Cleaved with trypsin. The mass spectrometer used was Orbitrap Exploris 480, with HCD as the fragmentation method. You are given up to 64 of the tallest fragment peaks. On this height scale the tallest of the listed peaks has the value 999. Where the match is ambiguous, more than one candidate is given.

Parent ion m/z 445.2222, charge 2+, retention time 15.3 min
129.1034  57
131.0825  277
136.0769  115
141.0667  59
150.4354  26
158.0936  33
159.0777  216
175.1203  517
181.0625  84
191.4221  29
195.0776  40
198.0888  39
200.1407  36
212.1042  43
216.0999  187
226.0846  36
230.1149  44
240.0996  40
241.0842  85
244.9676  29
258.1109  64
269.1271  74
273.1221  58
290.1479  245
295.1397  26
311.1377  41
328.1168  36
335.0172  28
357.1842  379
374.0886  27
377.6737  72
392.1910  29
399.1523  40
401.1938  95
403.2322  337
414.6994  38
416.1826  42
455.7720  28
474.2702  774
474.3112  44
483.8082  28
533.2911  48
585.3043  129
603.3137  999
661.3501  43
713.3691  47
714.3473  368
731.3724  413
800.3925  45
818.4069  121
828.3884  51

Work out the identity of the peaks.
175.12 → y1 +R
290.15 → y2 +D
403.23 → y3 +L
474.27 → y4 +A
603.31 → y5 +E
731.37 → y6 +Q
818.41 → y7 +S
159.08 → b2 +AS
416.18 → b4 +QE
158.09 → y1-NH3
273.12 → y2-NH3
585.30 → y5-H2O
713.37 → y6-H2O
714.35 → y6-NH3
357.18 → y6-H2O^2+
800.39 → y7-H2O
401.19 → y7-NH3^2+
141.07 → b2-H2O
269.13 → b3-H2O
399.15 → b4-NH3
131.08 → a2
198.09 → internal SQ-H2O
216.10 → internal SQ
230.11 → internal QE-CO
240.10 → internal QE-H2O
258.11 → internal QE

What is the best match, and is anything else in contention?
ASQEALDR [99%]

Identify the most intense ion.
The peak at m/z 603.3137 is y5: the last 5 residues (EALDR), charge 1+.

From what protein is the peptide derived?
Stress response protein nst1-like (LOC113499327, A0A7E5W5R3), residues 16 to 23.